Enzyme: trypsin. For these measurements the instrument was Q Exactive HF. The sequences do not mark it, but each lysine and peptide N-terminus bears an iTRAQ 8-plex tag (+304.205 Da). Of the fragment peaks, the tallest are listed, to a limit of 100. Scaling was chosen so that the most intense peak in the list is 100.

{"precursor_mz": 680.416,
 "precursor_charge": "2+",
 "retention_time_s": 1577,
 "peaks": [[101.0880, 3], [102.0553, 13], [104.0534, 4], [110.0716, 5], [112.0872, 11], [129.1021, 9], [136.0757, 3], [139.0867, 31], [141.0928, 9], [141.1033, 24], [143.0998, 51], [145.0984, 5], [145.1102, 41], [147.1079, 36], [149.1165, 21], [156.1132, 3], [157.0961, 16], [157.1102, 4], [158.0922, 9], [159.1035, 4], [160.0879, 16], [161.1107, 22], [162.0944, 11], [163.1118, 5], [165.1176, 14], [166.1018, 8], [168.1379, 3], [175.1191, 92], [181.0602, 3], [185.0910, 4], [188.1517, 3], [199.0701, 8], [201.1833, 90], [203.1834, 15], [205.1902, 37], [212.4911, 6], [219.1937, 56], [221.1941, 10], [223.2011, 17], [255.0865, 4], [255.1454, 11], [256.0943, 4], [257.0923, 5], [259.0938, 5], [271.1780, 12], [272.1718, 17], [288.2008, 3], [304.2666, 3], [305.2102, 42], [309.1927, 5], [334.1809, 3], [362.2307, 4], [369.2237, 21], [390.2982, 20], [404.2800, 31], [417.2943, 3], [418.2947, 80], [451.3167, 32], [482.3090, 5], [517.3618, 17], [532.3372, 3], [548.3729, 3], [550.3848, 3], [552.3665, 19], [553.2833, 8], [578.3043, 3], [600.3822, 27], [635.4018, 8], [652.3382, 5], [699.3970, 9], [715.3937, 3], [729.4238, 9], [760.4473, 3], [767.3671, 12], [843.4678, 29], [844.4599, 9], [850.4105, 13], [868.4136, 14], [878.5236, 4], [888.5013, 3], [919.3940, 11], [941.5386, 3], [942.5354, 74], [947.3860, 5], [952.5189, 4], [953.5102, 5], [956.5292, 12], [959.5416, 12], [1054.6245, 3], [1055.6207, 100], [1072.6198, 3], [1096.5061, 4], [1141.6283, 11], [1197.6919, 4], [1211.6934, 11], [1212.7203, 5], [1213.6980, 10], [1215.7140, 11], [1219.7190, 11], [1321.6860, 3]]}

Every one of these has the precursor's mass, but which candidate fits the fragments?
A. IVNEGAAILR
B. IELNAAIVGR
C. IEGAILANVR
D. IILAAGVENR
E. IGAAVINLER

A

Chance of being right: 0.99
Identified fragments:
* 175.1191 = y1 +R
* 288.2008 = y2 +L
* 600.3822 = y6
* 729.4238 = y7 +E
* 843.4678 = y8 +N
* 942.5354 = y9 +V
* 418.2947 = b1 +I
* 517.3618 = b2 +V
* 760.4473 = b4 +NE
* 888.5013 = b6 +GA
* 959.5416 = b7 +A
* 1072.6198 = b8 +I
* 158.0922 = y1-17
* 271.1780 = y2-17
* 941.5386 = b7-18
* 1054.6245 = b8-18
* 390.2982 = a1
* 102.0553 = E immonium
* 112.0872 = R-17 immonium
* 305.2102 = whole tag